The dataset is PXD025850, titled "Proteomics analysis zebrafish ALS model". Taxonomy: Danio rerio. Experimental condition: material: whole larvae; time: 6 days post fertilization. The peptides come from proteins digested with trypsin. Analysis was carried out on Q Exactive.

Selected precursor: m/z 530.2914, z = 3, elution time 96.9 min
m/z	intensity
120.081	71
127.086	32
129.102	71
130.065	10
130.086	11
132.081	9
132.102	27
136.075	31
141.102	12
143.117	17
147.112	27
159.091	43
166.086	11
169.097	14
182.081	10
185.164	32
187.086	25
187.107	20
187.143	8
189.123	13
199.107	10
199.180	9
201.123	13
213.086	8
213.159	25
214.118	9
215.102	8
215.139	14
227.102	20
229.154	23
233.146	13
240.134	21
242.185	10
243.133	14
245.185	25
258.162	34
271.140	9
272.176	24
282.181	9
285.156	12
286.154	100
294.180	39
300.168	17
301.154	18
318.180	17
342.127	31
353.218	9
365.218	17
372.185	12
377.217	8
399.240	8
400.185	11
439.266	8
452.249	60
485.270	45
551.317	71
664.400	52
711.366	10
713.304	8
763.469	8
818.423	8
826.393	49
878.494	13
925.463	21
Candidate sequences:
1. LKGADPEDVIVSAFK [99%]
Modifications: none
Calculated mass: 1587.8508 Da
Bonds covered: 10 of 14
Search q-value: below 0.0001
Order not fixed by the main ion series: L1-K2, G3-D5, P6-E7
What each peak is: 120.08 = immonium F, 551.32 = y5, 129.10 = y1-H2O, 452.25 = y4, 664.40 = y6, 826.39 = b8, 485.27 = b5, 294.18 = y2, 342.13 = int DPE, 147.11 = y1, 925.46 = b9, 365.22 = y3, 878.49 = y8, 141.10 = b3-H2O²⁺, 372.19 = int KGAD, 130.09 = y1-NH3, 242.19 = b2, 711.37 = b7, 353.22 = b4-NH3, 282.18 = b3-NH3, 763.47 = y7